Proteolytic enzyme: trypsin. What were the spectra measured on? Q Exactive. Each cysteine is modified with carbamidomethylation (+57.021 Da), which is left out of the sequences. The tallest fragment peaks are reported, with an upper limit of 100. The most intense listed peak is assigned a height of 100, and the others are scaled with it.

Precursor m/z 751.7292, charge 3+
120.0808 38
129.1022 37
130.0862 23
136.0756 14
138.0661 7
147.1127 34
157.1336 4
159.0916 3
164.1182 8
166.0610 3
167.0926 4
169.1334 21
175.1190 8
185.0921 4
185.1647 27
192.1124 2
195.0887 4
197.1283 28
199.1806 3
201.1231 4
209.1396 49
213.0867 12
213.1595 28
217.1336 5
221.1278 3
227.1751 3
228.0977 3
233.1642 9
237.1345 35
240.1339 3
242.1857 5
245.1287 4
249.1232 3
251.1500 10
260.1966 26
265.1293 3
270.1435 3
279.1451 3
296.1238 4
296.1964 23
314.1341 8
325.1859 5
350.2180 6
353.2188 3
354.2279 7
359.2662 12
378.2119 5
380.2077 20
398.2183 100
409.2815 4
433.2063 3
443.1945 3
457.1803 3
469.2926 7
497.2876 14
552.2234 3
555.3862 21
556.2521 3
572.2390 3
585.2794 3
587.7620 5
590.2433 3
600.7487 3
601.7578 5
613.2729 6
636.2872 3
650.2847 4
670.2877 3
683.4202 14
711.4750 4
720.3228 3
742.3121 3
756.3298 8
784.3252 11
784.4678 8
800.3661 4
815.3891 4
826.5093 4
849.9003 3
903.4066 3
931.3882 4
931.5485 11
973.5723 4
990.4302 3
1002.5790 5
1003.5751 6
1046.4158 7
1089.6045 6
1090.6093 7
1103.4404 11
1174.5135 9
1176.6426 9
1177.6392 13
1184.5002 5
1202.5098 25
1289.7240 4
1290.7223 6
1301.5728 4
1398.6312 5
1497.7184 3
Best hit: FLHVPDTFEGHFDGVPVVLK (secure)
Formula: C108H157N25O28; Calculated mass: 2252.1630 Da; Mass error: +1.2 ppm; Share of listed intensity explained: 42%; Bond coverage: 10 of 19; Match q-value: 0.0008; Measured neutral mass: 2252.166 Da
Assigned peaks: 120.0808 (Imm-F); 129.1022 (y1-H2O); 130.0862 (y1-NH3); 147.1127 (y1); 233.1642 (a2); 242.1857 (y2-H2O); 260.1966 (y2); 296.1238 (int. PDT-H2O); 296.1964 (int. VPV); 314.1341 (int. PDT); 350.2180 (int. LHV); 353.2188 (int. GVPV); 359.2662 (y3); 380.2077 (b3-H2O); 398.2183 (b3); 409.2815 (int. PVVL); 457.1803 (int. GHFD); 469.2926 (a4); 497.2876 (b4); 555.3862 (y5); 590.2433 (int. PDTFE); 711.4750 (y7); 800.3661 (b14++); 826.5093 (y8); 849.9003 (b15++); 973.5723 (y9)